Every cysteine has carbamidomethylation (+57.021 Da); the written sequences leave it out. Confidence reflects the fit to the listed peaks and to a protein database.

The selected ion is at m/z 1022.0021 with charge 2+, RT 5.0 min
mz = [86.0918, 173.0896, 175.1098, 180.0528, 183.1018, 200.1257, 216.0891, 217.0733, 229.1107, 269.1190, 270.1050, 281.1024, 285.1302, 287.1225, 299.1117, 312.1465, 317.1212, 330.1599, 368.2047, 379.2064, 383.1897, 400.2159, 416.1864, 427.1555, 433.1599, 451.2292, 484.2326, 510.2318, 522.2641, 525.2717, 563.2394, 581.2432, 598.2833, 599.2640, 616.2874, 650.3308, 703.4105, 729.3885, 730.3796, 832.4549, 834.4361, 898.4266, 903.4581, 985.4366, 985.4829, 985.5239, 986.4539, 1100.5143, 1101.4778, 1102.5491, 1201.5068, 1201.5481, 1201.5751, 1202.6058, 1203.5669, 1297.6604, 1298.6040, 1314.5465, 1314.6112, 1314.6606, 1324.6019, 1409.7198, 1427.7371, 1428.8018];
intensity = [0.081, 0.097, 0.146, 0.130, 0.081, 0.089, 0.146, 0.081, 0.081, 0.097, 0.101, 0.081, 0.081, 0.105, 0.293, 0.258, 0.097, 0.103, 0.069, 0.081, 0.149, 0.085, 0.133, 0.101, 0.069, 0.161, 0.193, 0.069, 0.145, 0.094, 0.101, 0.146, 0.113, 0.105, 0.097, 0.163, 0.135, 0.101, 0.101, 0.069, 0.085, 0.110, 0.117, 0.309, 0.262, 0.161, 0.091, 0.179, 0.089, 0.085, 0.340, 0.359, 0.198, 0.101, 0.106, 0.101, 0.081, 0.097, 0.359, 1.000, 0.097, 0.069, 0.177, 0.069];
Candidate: LDTATNILTDSFTQAFER
ID confidence: 99%
Not ruled out: n/a
Formula: C89H139N23O32 | Theoretical neutral mass: 2041.9956 Da | Explained intensity: 32% | Backbone bonds with an ion: 10 of 17
Assignments: 451.2292 = y3; 522.2641 = y4; 650.3308 = y5; 898.4266 = y7; 985.4829 = y8; 1100.5143 = y9; 1201.5481 = y10; 1314.6112 = y11; 1427.7371 = y12; 330.1599 = b3; 616.2874 = b6; 729.3885 = b7; 1409.7198 = y12-H2O; 383.1897 = b4-H2O; 484.2326 = b5-H2O; 598.2833 = b6-H2O; 599.2640 = b6-NH3; 400.2159 = int. ATNI

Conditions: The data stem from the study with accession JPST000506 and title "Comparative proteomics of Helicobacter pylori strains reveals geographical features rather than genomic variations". Experimental condition: organism: Helicobacter pylori. The proteins had been digested by trypsin.